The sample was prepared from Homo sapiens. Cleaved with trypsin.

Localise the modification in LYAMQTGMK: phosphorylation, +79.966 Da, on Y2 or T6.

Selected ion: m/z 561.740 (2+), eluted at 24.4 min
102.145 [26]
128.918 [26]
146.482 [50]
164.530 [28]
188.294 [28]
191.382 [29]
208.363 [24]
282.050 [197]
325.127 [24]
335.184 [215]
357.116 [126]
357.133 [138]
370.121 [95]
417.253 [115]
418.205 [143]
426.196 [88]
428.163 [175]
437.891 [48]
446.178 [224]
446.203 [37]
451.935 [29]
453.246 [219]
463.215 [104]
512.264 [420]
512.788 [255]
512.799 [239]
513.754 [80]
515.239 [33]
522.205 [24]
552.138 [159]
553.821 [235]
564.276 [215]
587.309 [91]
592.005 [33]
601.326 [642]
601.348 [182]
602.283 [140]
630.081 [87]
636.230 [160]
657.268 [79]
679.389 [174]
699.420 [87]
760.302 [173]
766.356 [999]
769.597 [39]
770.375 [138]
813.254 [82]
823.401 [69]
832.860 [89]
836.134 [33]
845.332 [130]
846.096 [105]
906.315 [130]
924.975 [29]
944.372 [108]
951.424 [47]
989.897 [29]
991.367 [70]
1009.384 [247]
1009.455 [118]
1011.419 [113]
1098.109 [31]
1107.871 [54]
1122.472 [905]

b3 at 428.163, y5 at 564.276 and y7 at 766.356 can be matched with the modification on Y2, but not with it on T6. Position of the modification: Y2. Written out: LY[Phospho]AMQTGMK.

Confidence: confident
Fragment ions: b2 357.116; y4-H2O 418.205; b3 428.163; y5 564.276; y7 766.356; b7 845.332; y8-H2O 991.367; y8 1009.384; prec 1122.472